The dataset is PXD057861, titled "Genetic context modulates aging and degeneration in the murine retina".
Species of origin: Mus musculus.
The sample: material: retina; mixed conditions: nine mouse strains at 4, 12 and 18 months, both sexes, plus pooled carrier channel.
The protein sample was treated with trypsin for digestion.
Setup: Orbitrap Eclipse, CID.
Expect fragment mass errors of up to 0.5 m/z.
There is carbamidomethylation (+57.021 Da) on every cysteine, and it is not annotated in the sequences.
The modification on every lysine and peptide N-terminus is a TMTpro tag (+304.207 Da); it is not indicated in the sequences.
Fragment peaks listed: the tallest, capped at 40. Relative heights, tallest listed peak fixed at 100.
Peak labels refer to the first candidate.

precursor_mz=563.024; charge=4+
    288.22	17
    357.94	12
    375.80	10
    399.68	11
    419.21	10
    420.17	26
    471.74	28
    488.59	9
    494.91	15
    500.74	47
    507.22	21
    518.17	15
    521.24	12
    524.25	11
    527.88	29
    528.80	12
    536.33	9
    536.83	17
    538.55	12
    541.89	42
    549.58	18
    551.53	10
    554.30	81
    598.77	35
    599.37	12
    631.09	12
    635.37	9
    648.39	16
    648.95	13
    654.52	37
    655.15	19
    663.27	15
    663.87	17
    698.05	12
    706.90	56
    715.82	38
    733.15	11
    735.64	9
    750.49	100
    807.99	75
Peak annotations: y2 +LR 288.22 | y8^2+ 494.91 | y10^2+ +AH 598.77 | y11^2+ +E 663.27 | y12^2+ +S 706.90 | y13^3+ +S 500.74 | y14^2+ +D 807.99 | b1 +D 420.17 | b2 +S 507.22 | b3 +Q 635.37 | y13^2+ or b4 750.49
Ranking:
* DSQDSSEAHRQEASELR (confidence 0.99)
Elemental formula: C83[13C]7H146N28[15N]2O37
Calculated mass: 2248.0641 Da
Bond coverage: 9 of 16
Order not fixed by the main ion series: A8-H9, R10-E15, L16-R17